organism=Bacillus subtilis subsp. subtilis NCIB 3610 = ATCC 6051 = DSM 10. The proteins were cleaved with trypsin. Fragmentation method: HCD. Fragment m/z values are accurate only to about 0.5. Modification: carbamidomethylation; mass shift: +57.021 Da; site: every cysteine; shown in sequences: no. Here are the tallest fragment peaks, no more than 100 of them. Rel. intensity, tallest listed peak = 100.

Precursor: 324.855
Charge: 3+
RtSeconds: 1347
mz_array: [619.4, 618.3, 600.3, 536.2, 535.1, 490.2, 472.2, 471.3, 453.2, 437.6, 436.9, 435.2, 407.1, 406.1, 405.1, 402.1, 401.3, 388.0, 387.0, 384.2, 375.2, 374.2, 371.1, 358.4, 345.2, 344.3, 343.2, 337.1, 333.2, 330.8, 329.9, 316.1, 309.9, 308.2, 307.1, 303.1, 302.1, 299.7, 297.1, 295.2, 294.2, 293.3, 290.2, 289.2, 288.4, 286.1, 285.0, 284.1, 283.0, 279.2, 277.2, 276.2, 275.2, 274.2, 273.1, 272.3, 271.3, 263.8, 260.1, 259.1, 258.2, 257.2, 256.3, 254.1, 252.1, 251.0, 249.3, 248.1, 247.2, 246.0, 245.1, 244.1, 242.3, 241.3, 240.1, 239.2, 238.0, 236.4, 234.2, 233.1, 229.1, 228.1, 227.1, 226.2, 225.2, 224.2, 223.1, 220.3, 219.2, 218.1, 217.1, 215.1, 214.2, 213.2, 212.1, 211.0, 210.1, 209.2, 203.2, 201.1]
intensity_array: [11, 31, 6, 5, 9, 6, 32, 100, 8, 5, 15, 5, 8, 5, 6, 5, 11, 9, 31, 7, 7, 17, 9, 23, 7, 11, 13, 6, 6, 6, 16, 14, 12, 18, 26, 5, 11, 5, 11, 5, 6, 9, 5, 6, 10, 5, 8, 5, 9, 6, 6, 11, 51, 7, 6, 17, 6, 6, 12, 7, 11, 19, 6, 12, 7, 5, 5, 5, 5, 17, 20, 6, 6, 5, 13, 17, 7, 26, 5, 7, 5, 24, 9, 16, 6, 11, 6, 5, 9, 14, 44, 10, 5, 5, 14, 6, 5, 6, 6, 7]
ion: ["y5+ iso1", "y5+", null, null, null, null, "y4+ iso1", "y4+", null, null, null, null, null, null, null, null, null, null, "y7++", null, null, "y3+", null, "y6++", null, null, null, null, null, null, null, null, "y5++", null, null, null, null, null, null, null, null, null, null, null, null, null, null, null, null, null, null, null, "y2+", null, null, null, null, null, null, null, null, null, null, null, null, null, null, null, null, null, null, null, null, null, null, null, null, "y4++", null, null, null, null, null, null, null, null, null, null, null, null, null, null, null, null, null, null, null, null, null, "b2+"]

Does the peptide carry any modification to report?
Nope.

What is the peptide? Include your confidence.
EAGPFPVKK
Confidence: 0.99

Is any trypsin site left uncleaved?
1 (after K8).

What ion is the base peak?
m/z 471.3 represents y4+, namely the last 4 residues (PVKK), charge 1+.

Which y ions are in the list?
y2, y3, y4, y5, y6 and y7.

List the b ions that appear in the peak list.
b2.